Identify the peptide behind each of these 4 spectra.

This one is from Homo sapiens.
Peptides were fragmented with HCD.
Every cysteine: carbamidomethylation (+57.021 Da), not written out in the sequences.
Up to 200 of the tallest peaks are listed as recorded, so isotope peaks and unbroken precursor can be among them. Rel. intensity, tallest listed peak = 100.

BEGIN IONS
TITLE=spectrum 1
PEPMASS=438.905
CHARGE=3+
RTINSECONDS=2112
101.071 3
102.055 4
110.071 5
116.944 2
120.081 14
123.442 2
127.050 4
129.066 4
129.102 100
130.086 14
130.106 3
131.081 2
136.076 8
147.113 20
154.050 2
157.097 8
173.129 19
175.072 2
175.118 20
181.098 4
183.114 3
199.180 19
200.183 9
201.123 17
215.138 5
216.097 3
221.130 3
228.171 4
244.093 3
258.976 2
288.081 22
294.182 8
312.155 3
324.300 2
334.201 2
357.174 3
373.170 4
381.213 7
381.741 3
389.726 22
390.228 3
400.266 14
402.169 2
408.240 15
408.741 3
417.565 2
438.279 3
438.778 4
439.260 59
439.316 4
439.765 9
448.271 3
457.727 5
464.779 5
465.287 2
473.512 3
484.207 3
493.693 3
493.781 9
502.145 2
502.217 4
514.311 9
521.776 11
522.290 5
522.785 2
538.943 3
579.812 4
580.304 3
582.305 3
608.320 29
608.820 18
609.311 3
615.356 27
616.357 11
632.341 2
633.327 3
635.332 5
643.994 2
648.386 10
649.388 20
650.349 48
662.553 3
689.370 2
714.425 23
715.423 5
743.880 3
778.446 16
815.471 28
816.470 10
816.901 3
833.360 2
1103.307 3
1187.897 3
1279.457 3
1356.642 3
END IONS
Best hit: VGDDLTVTNPKR
How sure: very strong
Backbone bonds with an ion: 10 of 11
Order not fixed by the main ion series: P10-K11
Annotation: y1 (175.118), y3 (400.266), y4 (514.311), y5 (615.356), y6 (714.425), y7 (815.471), y7++ (408.240), y8++ (464.779), y9++ (522.290), y10++ (579.812), y11++ (608.320), b2 (157.097), a2 (129.102), int(GDD) (288.081), a2 13C (130.106), y7++ 13C (408.741), y11++ 13C (608.820), y5 13C (616.357), y6 13C (715.423), y7 13C (816.470)

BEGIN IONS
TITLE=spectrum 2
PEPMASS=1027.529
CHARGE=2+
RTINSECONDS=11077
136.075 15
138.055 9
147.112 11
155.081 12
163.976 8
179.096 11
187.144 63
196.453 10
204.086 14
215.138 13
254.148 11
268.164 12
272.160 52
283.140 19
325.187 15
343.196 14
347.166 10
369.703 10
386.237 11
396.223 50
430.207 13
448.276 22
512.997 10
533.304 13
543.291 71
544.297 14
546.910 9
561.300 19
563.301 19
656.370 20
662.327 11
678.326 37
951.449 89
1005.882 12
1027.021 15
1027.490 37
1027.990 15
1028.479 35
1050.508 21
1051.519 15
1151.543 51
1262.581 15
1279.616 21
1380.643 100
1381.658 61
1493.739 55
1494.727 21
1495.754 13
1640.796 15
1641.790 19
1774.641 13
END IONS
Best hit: TIGAAFLTQTVCLDDTTVK
How sure: very strong
Backbone bonds with an ion: 14 of 18
Order not fixed by the main ion series: T1-I2, C12-L13, T16-V18
Annotation: y1 (147.112), y4 (448.276), y5 (563.301), y6 (678.326), y8 (951.449), y9 (1050.508), y10 (1151.543), y11 (1279.616), y12 (1380.643), y13 (1493.739), y14 (1640.796), b2 (215.138), b3 (272.160), b4 (343.196), b6 (561.300), y11-NH3 (1262.581), b3-H2O (254.148), b4-H2O (325.187), b5-H2O (396.223), b6-H2O (543.291), b7-H2O (656.370), a2 (187.144), a6 (533.304), b6-H2O 13C (544.297), y9 13C (1051.519), y12 13C (1381.658), y14 13C (1641.790)

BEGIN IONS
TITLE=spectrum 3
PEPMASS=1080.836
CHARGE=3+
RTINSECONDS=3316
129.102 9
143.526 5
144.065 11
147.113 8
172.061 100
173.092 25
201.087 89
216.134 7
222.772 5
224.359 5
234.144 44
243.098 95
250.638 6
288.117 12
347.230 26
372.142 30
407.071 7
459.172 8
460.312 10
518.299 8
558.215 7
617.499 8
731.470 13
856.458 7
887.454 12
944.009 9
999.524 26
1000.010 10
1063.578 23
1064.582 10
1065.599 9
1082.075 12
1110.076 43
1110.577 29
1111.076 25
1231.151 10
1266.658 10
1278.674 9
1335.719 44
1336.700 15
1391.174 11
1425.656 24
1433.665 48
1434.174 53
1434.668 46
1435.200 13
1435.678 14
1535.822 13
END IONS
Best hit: [+42.0106]-SESCDCLQGFQLTHSLGGGTGSGMGTLLISK
How sure: strong
Backbone bonds with an ion: 12 of 30
Order not fixed by the main ion series: S1-Q8, G9-Q11, T13-H14, S15-L16, G18-T20, G21-M24, G25-L27
Annotation: y1 (147.113), y2 (234.144), y3 (347.230), y4 (460.312), y7 (731.470), y11 (1063.578), y14 (1278.674), y15 (1335.719), y17 (1535.822), y19++ (887.454), y20++ (944.009), y23++ (1110.076), y1-H2O (129.102), y2-H2O (216.134), y21-NH3++ (999.524), y11 13C (1064.582), y23++ 13C (1110.577), y23++ 13C2 (1111.076)

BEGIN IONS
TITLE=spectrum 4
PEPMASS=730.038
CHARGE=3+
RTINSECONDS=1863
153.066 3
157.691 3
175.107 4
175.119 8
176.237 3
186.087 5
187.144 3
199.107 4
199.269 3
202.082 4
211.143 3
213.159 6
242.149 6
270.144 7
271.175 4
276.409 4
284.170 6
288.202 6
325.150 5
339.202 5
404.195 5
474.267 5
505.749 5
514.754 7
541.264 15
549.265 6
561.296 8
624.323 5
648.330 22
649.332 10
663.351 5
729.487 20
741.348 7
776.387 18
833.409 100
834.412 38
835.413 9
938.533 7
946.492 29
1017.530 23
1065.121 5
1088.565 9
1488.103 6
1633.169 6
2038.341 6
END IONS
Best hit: VSTPLQGGSNSAAAIGQSSGELR as its M+1 isotope
How sure: strong
Backbone bonds with an ion: 10 of 22
Source protein: Beta-1,4-galactosyltransferase 1 (B4GALT1, P15291)
Order not fixed by the main ion series: V1-A12, G20-E21
Annotation: y1 (175.119), y2 (288.202), y4 (474.267), y5 (561.296), y6 (648.330), y7 (776.387), y8 (833.409), y9 (946.492), y10 (1017.530), y11 (1088.565), y2-NH3 (271.175), b3-H2O (270.144), int(QG) (186.087), int(TP) (199.107), int(SN) (202.082), int(PL) (211.143), int(LQ) (242.149), int(PLQ) (339.202), y6 13C (649.332), y8 13C (834.412), y8 13C2 (835.413)